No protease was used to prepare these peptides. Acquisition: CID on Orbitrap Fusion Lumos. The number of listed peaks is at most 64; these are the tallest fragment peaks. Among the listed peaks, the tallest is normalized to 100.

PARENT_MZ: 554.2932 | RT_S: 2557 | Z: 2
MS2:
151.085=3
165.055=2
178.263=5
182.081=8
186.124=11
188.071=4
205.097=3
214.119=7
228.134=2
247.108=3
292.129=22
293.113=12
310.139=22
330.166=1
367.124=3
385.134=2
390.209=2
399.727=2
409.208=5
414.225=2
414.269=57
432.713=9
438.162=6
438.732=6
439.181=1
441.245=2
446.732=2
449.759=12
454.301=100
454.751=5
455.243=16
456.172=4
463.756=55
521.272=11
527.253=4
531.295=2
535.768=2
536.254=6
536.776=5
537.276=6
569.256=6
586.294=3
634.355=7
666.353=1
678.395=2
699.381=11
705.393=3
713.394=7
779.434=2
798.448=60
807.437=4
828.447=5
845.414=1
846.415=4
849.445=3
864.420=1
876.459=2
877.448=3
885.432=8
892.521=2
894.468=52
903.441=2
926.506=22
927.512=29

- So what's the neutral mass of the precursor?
  Computed: 1106.572 Da. Method: (m/z − 1.00728) × 2.

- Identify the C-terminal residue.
  Tyrosine [Y].

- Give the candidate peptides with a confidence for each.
  NVSERLVQY (99%)

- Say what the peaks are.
  182.08 -> y1 | 186.12 -> a2 | 214.12 -> b2 | 228.13 -> int(VQ) | 293.11 -> y2-NH3 | 310.14 -> y2 | 399.73 -> b7++ | 409.21 -> y3 | 438.73 -> y7-H2O++ | 454.75 -> b8-H2O++ | 455.24 -> b8-NH3++ | 463.76 -> b8++ | 586.29 -> b5 | 678.40 -> y5 | 699.38 -> b6 | 798.45 -> b7 | 807.44 -> y6 | 876.46 -> y7-H2O | 877.45 -> y7-NH3 | 894.47 -> y7 | 926.51 -> b8
Probably co-isolated: EEGSALKTSW, charge 2, m/z 554.27; its peaks: 205.10 -> y1 | 292.13 -> y2 | 521.27 -> y4 | 634.36 -> y5 | 705.39 -> y6 | 849.45 -> y8 | 903.44 -> b9